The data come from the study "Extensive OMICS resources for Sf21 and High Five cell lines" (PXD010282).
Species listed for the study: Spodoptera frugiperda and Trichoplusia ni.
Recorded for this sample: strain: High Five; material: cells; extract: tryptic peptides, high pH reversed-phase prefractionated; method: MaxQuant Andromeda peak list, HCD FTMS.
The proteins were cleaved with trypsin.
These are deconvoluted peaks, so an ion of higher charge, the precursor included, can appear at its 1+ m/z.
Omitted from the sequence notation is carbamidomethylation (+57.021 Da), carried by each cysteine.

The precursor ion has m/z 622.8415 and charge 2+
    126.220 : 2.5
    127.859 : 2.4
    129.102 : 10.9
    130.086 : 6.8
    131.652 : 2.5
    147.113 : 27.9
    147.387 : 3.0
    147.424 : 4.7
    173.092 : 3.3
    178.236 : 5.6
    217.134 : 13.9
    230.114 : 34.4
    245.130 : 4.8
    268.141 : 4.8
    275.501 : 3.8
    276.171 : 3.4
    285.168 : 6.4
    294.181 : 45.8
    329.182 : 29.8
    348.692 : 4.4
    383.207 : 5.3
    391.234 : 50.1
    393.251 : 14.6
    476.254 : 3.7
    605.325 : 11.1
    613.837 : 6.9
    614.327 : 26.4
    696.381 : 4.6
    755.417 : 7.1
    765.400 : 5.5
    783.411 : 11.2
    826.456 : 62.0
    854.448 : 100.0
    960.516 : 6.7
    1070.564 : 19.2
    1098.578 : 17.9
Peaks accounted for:
- y1, 147.113
- y2, 294.181
- y3, 391.234
- y9, 960.516
- b2, 285.168
- b6, 696.381
- b6^2, 348.692
- b7, 783.411
- b8, 854.448
- b9^2, 476.254
- b10, 1098.578
- y1-H2O, 129.102
- y1-NH3, 130.086
- y2-H2O, 276.171
- b2-NH3, 268.141
- b7-H2O, 765.400
- b7-H2O^2, 383.207
- a7, 755.417
- a8, 826.456
- parent-H2O^2, 613.837
- parent-NH3^2, 614.327
- PF-CO internal, 217.134
- PF internal, 245.130
Candidates, best first:
* QRPSNLSAPFK (99%)
Modifications: none | Molecular formula: C55H89N17O16 | Mass error: +0.9 ppm | Share of listed intensity explained: 76% | Cleavages seen: 6 of 10 | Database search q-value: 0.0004 | Protein: cAMP-regulated phosphoprotein 19 (LOC113497043, A0A7E5VVB1) | Position in protein: 66-76 | Protein's organism: Trichoplusia ni | Measured neutral mass: 1243.668 Da | Stretches of unproven order: Q1-R2, P3-L6